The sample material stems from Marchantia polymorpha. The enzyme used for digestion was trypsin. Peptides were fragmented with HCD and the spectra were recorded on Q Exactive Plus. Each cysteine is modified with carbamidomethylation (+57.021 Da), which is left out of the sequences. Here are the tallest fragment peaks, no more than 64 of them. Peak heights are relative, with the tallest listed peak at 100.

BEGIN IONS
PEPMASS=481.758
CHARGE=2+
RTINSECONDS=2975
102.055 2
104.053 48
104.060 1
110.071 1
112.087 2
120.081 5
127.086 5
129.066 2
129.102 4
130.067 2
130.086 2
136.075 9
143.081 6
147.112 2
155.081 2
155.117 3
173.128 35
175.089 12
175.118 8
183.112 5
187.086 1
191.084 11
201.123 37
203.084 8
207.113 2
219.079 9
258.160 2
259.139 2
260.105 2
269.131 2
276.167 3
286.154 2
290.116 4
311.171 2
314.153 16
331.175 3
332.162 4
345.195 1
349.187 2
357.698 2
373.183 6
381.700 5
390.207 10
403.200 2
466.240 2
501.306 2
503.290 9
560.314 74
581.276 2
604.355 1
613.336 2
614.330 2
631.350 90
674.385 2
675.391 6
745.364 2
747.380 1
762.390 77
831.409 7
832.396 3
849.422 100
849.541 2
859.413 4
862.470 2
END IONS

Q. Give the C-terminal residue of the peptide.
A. Arginine, R.

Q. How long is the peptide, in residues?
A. It has 9 residues.

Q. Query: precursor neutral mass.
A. A neutral mass of 961.501 Da follows from (m/z − 1.00728) × 2.

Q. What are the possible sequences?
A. ISMAGLNTR
Estimated confidence: secure, 99%
Other possibilities: none

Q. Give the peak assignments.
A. y8 = 849.422; y6 = 631.350; y7 = 762.390; y5 = 560.314; immonium M = 104.053; b2 = 201.123; a2 = 173.128; b3-H2O = 314.153; MA-CO internal = 175.089; SM-CO internal = 191.084; y3 = 390.207; SM internal = 219.079; y4 = 503.290; y1 = 175.118; MA internal = 203.084; y8-H2O = 831.409; y3-NH3 = 373.183; b2-H2O = 183.112; y7++ = 381.700; b3 = 332.162; SMA internal = 290.116; y2 = 276.167; y8-NH3 = 832.396; b4 = 403.200; y7-NH3 = 745.364; y2-NH3 = 259.139; y6-H2O = 613.336; immonium R-NH3 = 112.087; AG internal = 129.066; MAG internal = 260.105; y6-NH3 = 614.330

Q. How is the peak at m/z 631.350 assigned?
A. The ion observed at m/z 631.350 is y6. It represents the last 6 residues (AGLNTR), charge 1+.

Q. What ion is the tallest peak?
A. For m/z 849.422, the assignment is y8: the last 8 residues (SMAGLNTR), charge 1+.